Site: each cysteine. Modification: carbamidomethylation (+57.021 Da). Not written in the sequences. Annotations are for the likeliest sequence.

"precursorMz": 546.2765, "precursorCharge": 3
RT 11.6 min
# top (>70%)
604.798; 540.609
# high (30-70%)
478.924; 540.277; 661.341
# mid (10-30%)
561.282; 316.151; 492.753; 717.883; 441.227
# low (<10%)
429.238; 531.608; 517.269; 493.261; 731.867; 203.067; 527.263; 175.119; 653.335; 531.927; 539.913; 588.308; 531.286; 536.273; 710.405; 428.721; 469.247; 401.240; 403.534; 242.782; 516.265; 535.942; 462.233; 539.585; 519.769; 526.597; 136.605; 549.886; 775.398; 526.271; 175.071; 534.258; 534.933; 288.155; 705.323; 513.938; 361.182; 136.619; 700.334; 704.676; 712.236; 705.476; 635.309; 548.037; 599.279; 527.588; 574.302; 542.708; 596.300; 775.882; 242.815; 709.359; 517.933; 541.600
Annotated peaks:
* 175.12 = y1 +R
* 361.18 = y3 +GE
* 462.23 = y4 +T
* 700.33 = y6 +TH
* 428.72 = y7²⁺ +R
* 492.75 = y8²⁺ +Q
* 561.28 = y9²⁺ +H
* 604.80 = y10²⁺ +S
* 661.34 = y11²⁺ +I
* 441.23 = y11³⁺
* 717.88 = y12²⁺ +L
* 478.92 = y12³⁺
* 775.40 = y13²⁺ +D
* 517.27 = y13³⁺
* 203.07 = b2 +SD
* 316.15 = b3 +L
* 429.24 = b4 +I
* 516.27 = b5 +S
* 653.34 = b6 +H
* 469.25 = b8²⁺ +QR
* 519.77 = b9²⁺ +T
* 588.31 = b10²⁺ +H
* 731.87 = b13²⁺ +TGE
* 709.36 = y12-NH3²⁺
* 635.31 = b6-H2O
* 175.07 = a2
* 288.16 = a3
* 401.24 = a4
* 540.28 = p-H2O³⁺
* 540.61 = p-NH3³⁺
Top hit: SDLISHQRTHTGER
Chance of being right: 0.99
Modified residues: none
Elemental formula: C66H109N25O24
Bond coverage: 12 of 13
Residues the ladder does not order: G12-E13

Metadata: The sample: run type: standard. Fragmentation technique: HCD. The peptides are synthetic standards.